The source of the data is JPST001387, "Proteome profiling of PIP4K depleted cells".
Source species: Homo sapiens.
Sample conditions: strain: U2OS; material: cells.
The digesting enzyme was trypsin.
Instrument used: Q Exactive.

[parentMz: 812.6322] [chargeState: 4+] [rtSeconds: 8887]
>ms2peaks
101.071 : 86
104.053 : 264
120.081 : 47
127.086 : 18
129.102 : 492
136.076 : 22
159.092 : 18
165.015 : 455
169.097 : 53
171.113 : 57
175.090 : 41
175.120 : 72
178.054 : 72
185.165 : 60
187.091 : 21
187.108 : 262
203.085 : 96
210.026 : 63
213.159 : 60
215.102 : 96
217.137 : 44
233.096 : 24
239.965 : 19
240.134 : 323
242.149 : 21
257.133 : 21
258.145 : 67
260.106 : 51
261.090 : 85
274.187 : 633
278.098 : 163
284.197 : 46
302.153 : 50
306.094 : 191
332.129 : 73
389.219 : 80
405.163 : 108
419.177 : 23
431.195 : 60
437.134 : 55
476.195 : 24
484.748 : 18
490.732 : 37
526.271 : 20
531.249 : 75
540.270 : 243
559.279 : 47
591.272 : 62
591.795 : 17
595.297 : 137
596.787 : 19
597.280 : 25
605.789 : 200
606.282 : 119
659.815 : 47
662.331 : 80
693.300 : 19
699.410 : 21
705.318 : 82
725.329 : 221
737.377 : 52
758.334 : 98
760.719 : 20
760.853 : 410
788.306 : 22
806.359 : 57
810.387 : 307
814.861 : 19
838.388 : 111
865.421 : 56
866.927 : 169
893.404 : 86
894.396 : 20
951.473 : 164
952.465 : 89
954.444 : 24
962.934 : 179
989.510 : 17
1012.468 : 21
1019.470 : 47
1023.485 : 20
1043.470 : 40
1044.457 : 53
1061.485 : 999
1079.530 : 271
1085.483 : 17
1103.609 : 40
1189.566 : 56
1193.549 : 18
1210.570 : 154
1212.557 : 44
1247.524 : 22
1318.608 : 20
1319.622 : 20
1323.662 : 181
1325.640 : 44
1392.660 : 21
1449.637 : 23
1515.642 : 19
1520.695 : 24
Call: DVM[Oxidation]QNHLLQM[Oxidation]LC[Carbamidomethyl]LVAMEKPASTNSDDVR
Probability correct: 0.90
Alternatives: DVMQNHLLQM[Oxidation]LC[Carbamidomethyl]LVAM[Oxidation]EKPASTNSDDVR (0.05)
The site of the modification is ambiguous.
Elemental formula: C133H223N39O47S4 | Precursor error: -4.4 ppm | Bonds covered: 15 of 27 | From protein: Glucose-6-phosphate 1-dehydrogenase (G6PD, P11413) | Precursor neutral mass: 3246.500 Da | Residues whose order the peaks leave open: D1-V2, M3-C12, P19-A20, S24-D25
Assigned peaks, taking the likeliest candidate: 101.07: Q immonium, 104.05: M immonium, 169.10: int(PA), 171.11: int(VA), 175.09: int(AM-CO), 175.12: y1, 185.17: int(LV-CO), 187.11: a2, 203.09: int(AM), 213.16: int(LV), 215.10: b2, 233.10: int(ME-CO), 240.13: int(EK-H2O), 242.15: int(LQ), 258.15: int(EK), 261.09: int(ME), 274.19: y2, 284.20: int(LVA), 302.15: int(VAM), 332.13: int(AME), 389.22: y3, 419.18: b7-NH3^2+, 431.20: int(VAME), 531.25: y10^2+, 591.27: y5, 595.30: y11^2+, 659.82: y12^2+, 705.32: y6, 725.33: y13^2+, 758.33: b12^2+, 760.85: y14^2+, 806.36: y7, 810.39: y15^2+, 866.93: y16^2+, 893.40: y8, 1043.47: y10-H2O, 1044.46: y10-NH3, 1061.49: y10, 1189.57: y11, 1212.56: b21-H2O^2+, 1318.61: y12, 1319.62: y12 iso1, 1449.64: y13, 1520.70: y14